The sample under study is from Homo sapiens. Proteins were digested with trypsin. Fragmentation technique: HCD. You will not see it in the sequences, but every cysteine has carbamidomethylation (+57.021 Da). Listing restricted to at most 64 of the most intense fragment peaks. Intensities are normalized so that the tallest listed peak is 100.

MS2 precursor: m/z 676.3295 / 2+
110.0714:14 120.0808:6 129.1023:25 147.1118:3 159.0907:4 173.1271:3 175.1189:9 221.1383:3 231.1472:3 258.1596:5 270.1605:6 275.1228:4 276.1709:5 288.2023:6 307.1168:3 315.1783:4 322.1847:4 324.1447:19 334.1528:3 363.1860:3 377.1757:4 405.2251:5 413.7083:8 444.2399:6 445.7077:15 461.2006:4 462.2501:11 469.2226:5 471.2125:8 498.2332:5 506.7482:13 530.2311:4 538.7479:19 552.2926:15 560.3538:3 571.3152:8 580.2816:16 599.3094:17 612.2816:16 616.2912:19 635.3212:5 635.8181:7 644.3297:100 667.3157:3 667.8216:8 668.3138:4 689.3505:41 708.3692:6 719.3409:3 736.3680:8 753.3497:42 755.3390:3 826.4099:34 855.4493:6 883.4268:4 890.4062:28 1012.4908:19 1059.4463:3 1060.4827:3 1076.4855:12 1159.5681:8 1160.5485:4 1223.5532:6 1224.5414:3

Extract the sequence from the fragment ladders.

The precursor sits at m/z 676.3295 with charge 2+, so the neutral mass is 1350.644 Da.

With water plus a proton (19.018) as the starting point, the y ladder from the C-terminus reads:
y1 175.1189: +156.1011 = R
y2 322.1847: +147.0658 = F
y3 469.2226: +147.0379 = M(+15.99)
y4 616.2912: +147.0686 = F
y5 753.3497: +137.0585 = H
y6 890.4062: +137.0565 = H
y7 1076.4855: +186.0793 = W
y8 1223.5532: +147.0677 = F
From the last y ion to the whole peptide (MH+): 128.10 = K

For the b series, read from the N-terminus and start from a proton (1.007):
b2 276.1709: +275.1636 = a gap that could be F + K
b3 462.2501: +186.0792 = W
b4 599.3094: +137.0593 = H
b5 736.3680: +137.0586 = H

Assigned peptide KFWHHFM[Oxidation]FR, theoretical mass 1350.644 Da.

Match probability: 0.99
What each peak is:
175.1189 y1 +R
322.1847 y2 +F
469.2226 y3 +M[Oxidation]
616.2912 y4 +F
753.3497 y5 +H
377.1757 y5^2+
890.4062 y6 +H
445.7077 y6^2+
1076.4855 y7 +W
538.7479 y7^2+
1223.5532 y8 +F
612.2816 y8^2+
276.1709 b2 +KF
462.2501 b3 +W
599.3094 b4 +H
736.3680 b5 +H
405.2251 y3-64
552.2926 y4-64
689.3505 y5-64
826.4099 y6-64
413.7083 y6-64^2+
1012.4908 y7-64
506.7482 y7-64^2+
530.2311 y7-17^2+
580.2816 y8-64^2+
258.1596 b2-18
444.2399 b3-18
719.3409 b5-17
571.3152 a4
708.3692 a5
644.3297 prec-64^2+
667.8216 prec-17^2+
275.1228 int(HH)
324.1447 int(WH)
334.1528 int(FW)
461.2006 int(WHH)
471.2125 int(FWH)
110.0714 imm. H
120.0808 imm. F
159.0907 imm. W